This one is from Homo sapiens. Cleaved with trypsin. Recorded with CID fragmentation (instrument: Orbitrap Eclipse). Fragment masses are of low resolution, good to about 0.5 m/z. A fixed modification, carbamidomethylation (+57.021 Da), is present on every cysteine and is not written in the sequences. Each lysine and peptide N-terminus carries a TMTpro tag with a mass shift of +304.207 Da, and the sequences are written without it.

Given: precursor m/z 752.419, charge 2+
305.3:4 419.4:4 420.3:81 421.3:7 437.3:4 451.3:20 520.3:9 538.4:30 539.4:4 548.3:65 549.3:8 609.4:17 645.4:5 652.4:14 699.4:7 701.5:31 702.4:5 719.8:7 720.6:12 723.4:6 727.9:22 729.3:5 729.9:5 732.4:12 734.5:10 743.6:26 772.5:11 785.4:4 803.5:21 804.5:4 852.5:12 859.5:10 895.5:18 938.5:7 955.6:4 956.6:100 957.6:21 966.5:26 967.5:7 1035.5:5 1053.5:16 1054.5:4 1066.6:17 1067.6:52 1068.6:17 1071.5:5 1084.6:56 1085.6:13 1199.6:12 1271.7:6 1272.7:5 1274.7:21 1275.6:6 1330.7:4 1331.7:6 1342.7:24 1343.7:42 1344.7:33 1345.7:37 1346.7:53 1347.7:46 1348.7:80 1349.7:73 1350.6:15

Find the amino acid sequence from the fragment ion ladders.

The neutral mass of the precursor (m/z 752.419, 2+) is 1502.823 Da.

y ions: C-terminus first, starting mass water plus a proton (19.018):
y1 451.3: +432.3 = K(+304.21)
y2 538.4: +87.1 = S
y3 701.5: +163.1 = Y
y4 772.5: +71.0 = A
y5 859.5: +87.0 = S
y6 956.6: +97.1 = P
y7 1084.6: +128.0 = Q
From: last y ion; to: whole peptide (MH+); difference: 419.2 = D with the terminal +304.21

The b-ion series, read from the N-terminus, with a start of 1.007 (one proton):
b1 420.3: +419.3 = D with the terminal +304.21
b2 548.3: +128.0 = Q
b3 645.4: +97.1 = P
b4 732.4: +87.0 = S
b5 803.5: +71.1 = A
b6 966.5: +163.0 = Y
b7 1053.5: +87.0 = S
From: last b ion; to: whole peptide (MH+ - H2O); difference: 432.3 = K(+304.21)

Sequence matched: DQPSAYSK (theoretical mass 1502.823 Da).

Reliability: 0.99
What each peak is: {"y1": 451.3, "y2": 538.4, "y3": 701.5, "y4": 772.5, "y5": 859.5, "y6": 956.6, "y7": 1084.6, "b1": 420.3, "b2": 548.3, "b3": 645.4, "b4": 732.4, "b5": 803.5, "b6": 966.5, "b7": 1053.5, "y7-H2O": 1066.6, "y7-NH3": 1067.6, "b5-H2O": 785.4, "b7-H2O": 1035.5, "a2 or y2-H2O": 520.3, "precursor-H2O++": 743.6, "b1 M+1": 421.3, "y2 M+1": 539.4, "b2 M+1": 549.3, "y3 M+1": 702.4, "b5 M+1": 804.5, "y6 M+1": 957.6, "b6 M+1": 967.5, "b7 M+1": 1054.5, "y7-NH3 M+1": 1068.6, "y7 M+1": 1085.6}